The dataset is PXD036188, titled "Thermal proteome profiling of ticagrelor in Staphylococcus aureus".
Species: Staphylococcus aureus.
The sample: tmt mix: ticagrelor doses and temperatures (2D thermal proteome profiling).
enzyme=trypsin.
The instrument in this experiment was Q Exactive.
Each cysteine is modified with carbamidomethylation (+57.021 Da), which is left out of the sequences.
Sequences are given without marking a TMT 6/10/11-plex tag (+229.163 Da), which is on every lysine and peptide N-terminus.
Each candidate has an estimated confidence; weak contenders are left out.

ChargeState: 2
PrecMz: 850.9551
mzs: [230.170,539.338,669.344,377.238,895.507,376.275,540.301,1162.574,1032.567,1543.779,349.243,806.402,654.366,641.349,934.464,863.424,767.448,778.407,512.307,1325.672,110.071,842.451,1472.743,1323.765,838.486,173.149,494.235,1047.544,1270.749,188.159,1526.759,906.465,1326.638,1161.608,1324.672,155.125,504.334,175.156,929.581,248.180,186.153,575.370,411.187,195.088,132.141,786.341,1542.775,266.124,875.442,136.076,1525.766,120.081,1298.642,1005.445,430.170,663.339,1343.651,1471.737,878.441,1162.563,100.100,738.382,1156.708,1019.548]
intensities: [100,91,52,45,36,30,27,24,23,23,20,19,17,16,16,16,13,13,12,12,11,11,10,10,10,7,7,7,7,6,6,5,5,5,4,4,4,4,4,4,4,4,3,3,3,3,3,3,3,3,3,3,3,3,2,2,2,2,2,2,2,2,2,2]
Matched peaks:
mz,ion
110.071,imm H
120.081,imm F
136.076,imm Y
195.088,internal HG
230.170,whole tag
266.124,internal HGA
349.243,a1
376.275,y1
377.238,b1
430.170,internal YEH
512.307,a2
539.338,y2
540.301,b2
641.349,a3
654.366,y3
669.344,b3
767.448,y4
778.407,a4
806.402,b4
838.486,y5
863.424,b5
895.507,y6
906.465,a6
934.464,b6
1019.548,a7
1032.567,y7
1047.544,b7
1161.608,y8
1162.574,b8
1324.672,y9
Interpretation: FYEHGALDYK
How sure: confident
Modified residues: only the fixed ones
Monoisotopic mass: 1699.8976 Da
Intensity explained: 79%
Stretches of unproven order: none